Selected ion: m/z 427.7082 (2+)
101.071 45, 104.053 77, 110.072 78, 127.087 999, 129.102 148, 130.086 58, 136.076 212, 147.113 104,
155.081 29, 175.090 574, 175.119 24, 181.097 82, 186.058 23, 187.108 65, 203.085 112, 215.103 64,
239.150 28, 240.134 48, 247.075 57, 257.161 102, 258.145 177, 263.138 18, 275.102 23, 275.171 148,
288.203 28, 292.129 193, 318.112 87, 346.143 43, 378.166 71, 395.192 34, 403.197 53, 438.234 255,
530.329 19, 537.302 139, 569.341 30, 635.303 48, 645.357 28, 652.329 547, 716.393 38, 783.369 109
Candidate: AMDVYQK (confidence 99%)
Mods: none
Molecular formula: C37H59N9O12S
Theoretical neutral mass: 853.4004 Da
Precursor mass error: +1.7 ppm
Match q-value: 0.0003
From protein: Stress-induced-phosphoprotein 1 (STIP1, P31948)
Protein positions: 447-453
Protein's organism: Homo sapiens
Residues the ladder does not order: none
Annotated peaks:
101.071 45 = Imm-Q, 104.053 77 = Imm-M, 110.072 78 = ?, 127.087 999 = ?, 129.102 148 = y1-H2O, 130.086 58 = y1-NH3, 136.076 212 = Imm-Y, 147.113 104 = y1,
155.081 29 = ?, 175.090 574 = a2, 175.119 24 = ?, 181.097 82 = ?, 186.058 23 = ?, 187.108 65 = int DV-CO, 203.085 112 = b2, 215.103 64 = int DV,
239.150 28 = ?, 240.134 48 = ?, 247.075 57 = int MD, 257.161 102 = y2-H2O, 258.145 177 = y2-NH3, 263.138 18 = int VY, 275.102 23 = ?, 275.171 148 = y2,
288.203 28 = ?, 292.129 193 = int YQ, 318.112 87 = b3, 346.143 43 = int MDV, 378.166 71 = int DVY, 395.192 34 = ?, 403.197 53 = ?, 438.234 255 = y3,
530.329 19 = ?, 537.302 139 = y4, 569.341 30 = ?, 635.303 48 = y5-NH3, 645.357 28 = ?, 652.329 547 = y5, 716.393 38 = ?, 783.369 109 = y6

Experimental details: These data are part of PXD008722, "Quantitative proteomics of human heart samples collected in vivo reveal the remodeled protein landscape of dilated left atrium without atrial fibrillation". The sample was taken from Homo sapiens. Recorded for this sample: material: right atrium biopsy; clinical group: mitral valve regurgitation; fraction: 6. Digest: trypsin. The instrument was Q Exactive, and the fragmentation method was HCD.